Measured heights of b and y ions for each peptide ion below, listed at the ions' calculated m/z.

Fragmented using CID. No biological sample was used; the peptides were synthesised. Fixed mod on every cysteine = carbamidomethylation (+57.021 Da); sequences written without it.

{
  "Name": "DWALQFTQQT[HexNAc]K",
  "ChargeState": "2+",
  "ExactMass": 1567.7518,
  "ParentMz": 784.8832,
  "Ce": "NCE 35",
  "Mz": [302.114, 373.151, 404.706, 451.240, 478.240, 486.235, 542.269, 598.812, 614.293, 634.330, 707.357, 727.370, 761.362, 808.405, 862.409, 955.473, 990.468, 1083.532, 1118.526, 1196.616, 1267.653, 1422.654],
  "rel": [41, 100, 2, 2, 2, 80, 6, 6, 58, 6, 9, 8, 82, 25, 46, 46, 40, 36, 36, 11, 14, 3],
  "label": ["b2", "b3", "y5^2", "y2", "y6^2", "b4", "y7^2", "y8^2", "b5", "y9^2", "y4", "y10^2", "b6", "y5", "b7", "y6", "b8", "y7", "b9", "y8", "y9", "b10"]
}

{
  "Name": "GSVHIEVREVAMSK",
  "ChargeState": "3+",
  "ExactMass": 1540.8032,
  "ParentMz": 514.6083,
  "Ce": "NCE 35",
  "Mz": [147.113, 183.096, 218.615, 234.145, 244.129, 247.640, 268.149, 312.161, 332.670, 361.695, 365.185, 381.188, 410.721, 436.222, 439.746, 460.255, 494.272, 504.267, 524.776, 535.291, 553.801, 581.318, 589.320, 623.315, 649.848, 654.840, 664.333, 698.356, 699.382, 722.383, 742.898],
  "rel": [2, 2, 2, 5, 3, 1, 1, 3, 1, 3, 3, 10, 4, 8, 9, 88, 13, 8, 17, 5, 5, 56, 17, 31, 100, 12, 7, 23, 20, 5, 2],
  "label": ["y1", "y3^2", "y4^2", "y2", "b3", "b5^2", "y5^2", "b6^2", "y6^2", "b7^2", "y3", "b4", "y7^2", "y4", "b8^2", "y8^2", "b5", "b9^2", "y9^2", "y5", "b10^2", "y10^2", "b11^2", "b6", "y11^2", "b12^2", "y6", "b13^2", "y12^2", "b7", "y13^2"]
}

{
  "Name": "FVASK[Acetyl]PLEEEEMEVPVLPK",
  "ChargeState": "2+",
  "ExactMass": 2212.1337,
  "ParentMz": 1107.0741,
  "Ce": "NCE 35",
  "Mz": [357.250, 405.213, 553.371, 575.319, 586.795, 652.439, 781.482, 785.456, 819.918, 879.419, 904.971, 912.522, 914.498, 928.953, 948.487, 984.006, 985.495, 1033.540, 1041.565, 1043.541, 1170.608, 1172.583, 1299.650, 1301.626, 1428.693, 1432.667, 1541.777, 1561.709, 1638.829, 1660.777, 1808.935, 1856.899, 1895.967, 1969.983],
  "rel": [10, 2, 82, 12, 1, 10, 8, 2, 8, 1, 11, 8, 3, 1, 7, 14, 2, 4, 9, 13, 9, 2, 13, 5, 10, 2, 3, 7, 100, 27, 2, 8, 2, 6],
  "label": ["y3", "b4", "y5", "b5", "b10^2", "y6", "y7", "b7", "y14^2", "b15^2", "y15^2", "y8", "b8", "b16^2", "y16^2", "y17^2", "b17^2", "y18^2", "y9", "b9", "y10", "b10", "y11", "b11", "y12", "b12", "y13", "b13", "y14", "b14", "y15", "b16", "y16", "b17"]
}

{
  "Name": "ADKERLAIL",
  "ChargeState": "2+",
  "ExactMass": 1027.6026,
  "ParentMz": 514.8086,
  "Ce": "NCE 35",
  "Mz": [187.071, 245.186, 315.166, 357.729, 392.719, 421.777, 444.209, 449.261, 479.290, 585.408, 600.310, 713.394, 714.451, 784.431, 842.546, 897.515],
  "rel": [2, 6, 1, 3, 12, 36, 3, 100, 7, 6, 3, 7, 13, 21, 3, 15],
  "label": ["b2", "y2", "b3", "y6^2", "b7^2", "y7^2", "b4", "b8^2", "y8^2", "y5", "b5", "b6", "y6", "b7", "y7", "b8"]
}

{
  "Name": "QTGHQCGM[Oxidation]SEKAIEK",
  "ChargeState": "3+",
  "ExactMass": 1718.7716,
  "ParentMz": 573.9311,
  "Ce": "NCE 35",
  "Mz": [584.770, 648.800, 745.840, 787.340, 804.446],
  "rel": [40, 60, 100, 80, 20],
  "label": ["y10^2", "y11^2", "y13^2", "b14^2", "y7"]
}

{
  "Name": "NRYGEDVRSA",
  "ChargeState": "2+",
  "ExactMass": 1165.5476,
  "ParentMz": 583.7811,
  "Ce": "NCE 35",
  "Mz": [271.151, 432.257, 495.741, 539.257, 547.283, 620.279, 733.348, 735.306, 834.374, 896.411],
  "rel": [1, 100, 7, 2, 4, 4, 2, 90, 2, 4],
  "label": ["b2", "y4", "b8^2", "b9^2", "y5", "b5", "y7", "b6", "b7", "y8"]
}

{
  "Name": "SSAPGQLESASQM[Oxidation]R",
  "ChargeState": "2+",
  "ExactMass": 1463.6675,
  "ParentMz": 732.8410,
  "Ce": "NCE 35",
  "Mz": [322.154, 450.213, 528.241, 537.245, 608.282, 610.290, 641.325, 645.809, 695.314, 770.368, 824.357, 857.400, 928.437, 937.441, 1015.469, 1065.499, 1122.521, 1143.528, 1219.574],
  "rel": [1, 2, 1, 9, 5, 100, 4, 22, 9, 2, 9, 2, 4, 7, 1, 2, 1, 1, 4],
  "label": ["y2", "y3", "b6", "y4", "y5", "y11^2", "b7", "y12^2", "y6", "b8", "y7", "b9", "b10", "y8", "b11", "y9", "y10", "b12", "y11"]
}

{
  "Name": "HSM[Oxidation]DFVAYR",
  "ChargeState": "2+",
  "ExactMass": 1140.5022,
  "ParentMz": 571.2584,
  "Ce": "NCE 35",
  "Mz": [175.119, 225.098, 254.648, 338.182, 367.152, 372.134, 385.695, 409.219, 459.213, 487.161, 502.729, 508.288, 634.229, 655.356, 733.297, 770.383, 804.334, 917.419, 967.398, 1004.451],
  "rel": [23, 48, 3, 6, 6, 3, 3, 35, 3, 42, 13, 35, 10, 100, 16, 39, 10, 68, 16, 87],
  "label": ["y1", "b2", "y4^2", "y2", "b6^2", "b3", "y6^2", "y3", "y7^2", "b4", "y8^2", "y4", "b5", "y5", "b6", "y6", "b7", "y7", "b8", "y8"]
}

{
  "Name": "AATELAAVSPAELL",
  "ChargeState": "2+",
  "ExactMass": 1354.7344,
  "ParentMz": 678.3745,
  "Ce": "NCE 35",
  "Mz": [245.186, 486.256, 542.318, 557.293, 628.330, 629.350, 727.398, 728.419, 799.456, 814.430, 870.493, 983.577, 1111.563, 1112.620, 1224.647],
  "rel": [2, 3, 8, 17, 10, 100, 86, 31, 21, 6, 4, 1, 8, 5, 2],
  "label": ["y2", "b5", "y5", "b6", "b7", "y6", "b8", "y7", "y8", "b9", "y9", "y10", "b12", "y11", "b13"]
}

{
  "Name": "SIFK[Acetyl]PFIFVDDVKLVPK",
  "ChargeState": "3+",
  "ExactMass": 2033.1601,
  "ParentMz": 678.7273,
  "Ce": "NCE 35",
  "Mz": [348.192, 518.297, 758.942, 843.995, 917.529],
  "rel": [1, 7, 34, 22, 100],
  "label": ["b3", "b4", "y13^2", "y14^2", "y15^2"]
}